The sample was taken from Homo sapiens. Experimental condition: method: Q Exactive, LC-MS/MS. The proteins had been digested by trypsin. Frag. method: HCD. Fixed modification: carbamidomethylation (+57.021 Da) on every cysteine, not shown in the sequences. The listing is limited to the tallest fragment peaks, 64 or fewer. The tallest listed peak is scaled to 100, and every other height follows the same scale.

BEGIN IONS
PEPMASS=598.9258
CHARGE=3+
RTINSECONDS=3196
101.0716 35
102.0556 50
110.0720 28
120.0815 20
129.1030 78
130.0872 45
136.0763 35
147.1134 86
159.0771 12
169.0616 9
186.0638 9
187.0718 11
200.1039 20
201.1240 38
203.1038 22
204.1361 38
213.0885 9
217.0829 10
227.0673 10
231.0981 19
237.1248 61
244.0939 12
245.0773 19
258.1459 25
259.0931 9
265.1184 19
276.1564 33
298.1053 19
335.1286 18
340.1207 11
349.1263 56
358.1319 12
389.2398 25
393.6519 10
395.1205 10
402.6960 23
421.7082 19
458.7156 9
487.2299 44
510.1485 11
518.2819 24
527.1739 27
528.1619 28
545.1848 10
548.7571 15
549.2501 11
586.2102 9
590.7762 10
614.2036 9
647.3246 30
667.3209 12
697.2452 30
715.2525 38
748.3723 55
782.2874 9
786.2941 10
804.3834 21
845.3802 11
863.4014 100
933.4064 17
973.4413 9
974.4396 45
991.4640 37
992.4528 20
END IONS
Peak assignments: 101.0716 [imm(Q)], 102.0556 [a(1)], 129.1030 [y(1)-H2O], 130.0872 [y(1)-NH3], 147.1134 [y(1)], 159.0771 [a(2)], 169.0616 [b(2)-H2O], 187.0718 [b(2)], 200.1039 [internal AQ], 203.1038 [internal TE-CO], 213.0885 [internal TE-H2O], 217.0829 [internal DT], 227.0673 [internal ED-H2O], 231.0981 [internal TE], 244.0939 [internal QD], 245.0773 [internal ED], 258.1459 [y(2)-H2O], 259.0931 [internal EE], 276.1564 [y(2)], 298.1053 [b(3)-H2O], 389.2398 [y(3)], 487.2299 [y(8)-H2O 2+], 518.2819 [y(4)], 527.1739 [b(5)-H2O], 528.1619 [b(5)-NH3], 545.1848 [b(5)], 614.2036 [b(6)-H2O], 647.3246 [y(5)], 715.2525 [b(7)-H2O], 748.3723 [y(6)], 786.2941 [b(8)-H2O], 863.4014 [y(7)], 973.4413 [y(8)-H2O], 974.4396 [y(8)-NH3], 991.4640 [y(8)]
Suggested sequence: Q[+0.9840]GEDNSTAQDTEELEK - 50%; QGEDN[+0.9840]STAQDTEELEK - 45%
Positional isomers that this scan does not fully resolve.
From protein: Protein LYRIC (MTDH, Q86UE4); Position in protein: 452-467; Organism: Homo sapiens